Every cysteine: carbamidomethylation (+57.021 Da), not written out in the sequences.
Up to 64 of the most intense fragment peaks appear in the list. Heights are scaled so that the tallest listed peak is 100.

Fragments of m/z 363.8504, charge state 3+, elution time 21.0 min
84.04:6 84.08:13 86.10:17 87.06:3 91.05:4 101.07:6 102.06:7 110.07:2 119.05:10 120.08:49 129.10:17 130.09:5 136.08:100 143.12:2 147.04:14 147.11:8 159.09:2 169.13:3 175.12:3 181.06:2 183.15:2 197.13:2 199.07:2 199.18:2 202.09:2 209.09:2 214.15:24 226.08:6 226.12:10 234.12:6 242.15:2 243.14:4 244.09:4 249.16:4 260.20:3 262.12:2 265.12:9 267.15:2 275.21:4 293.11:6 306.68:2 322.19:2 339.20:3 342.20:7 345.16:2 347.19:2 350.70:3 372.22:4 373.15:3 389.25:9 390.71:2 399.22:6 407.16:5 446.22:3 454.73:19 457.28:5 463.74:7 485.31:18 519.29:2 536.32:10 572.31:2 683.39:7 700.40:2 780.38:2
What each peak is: 84.04 (immonium E-H2O); 84.08 (immonium K-NH3); 87.06 (immonium N); 102.06 (immonium E); 120.08 (immonium F); 129.10 (y1-H2O); 130.09 (y1-NH3); 136.08 (immonium Y); 147.11 (y1); 226.08 (internal EN-H2O); 234.12 (internal NF-CO); 243.14 (internal NK); 244.09 (internal EN); 262.12 (internal NF); 265.12 (a2); 275.21 (y2); 293.11 (b2); 342.20 (y5^2); 372.22 (y3-NH3); 389.25 (y3); 390.71 (y6-NH3^2); 399.22 (y6^2); 407.16 (b3); 454.73 (y7-H2O^2); 463.74 (y7^2); 519.29 (y4-NH3); 536.32 (y4); 683.39 (y5)
Leading candidate: YENFFNKK [99%]
Elemental formula: C52H72N12O14 | Error: +0.3 ppm | Intensity explained: 66% | Bonds covered: 7 of 7 | Measured neutral mass: 1088.529 Da | Residues the ladder does not order: none

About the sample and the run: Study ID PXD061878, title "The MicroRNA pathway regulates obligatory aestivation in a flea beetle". The material is from Psylliodes chrysocephalus. The sample: material: whole body, adult females (pool of 4). The digest was prepared with trypsin. Setup: Q Exactive, HCD.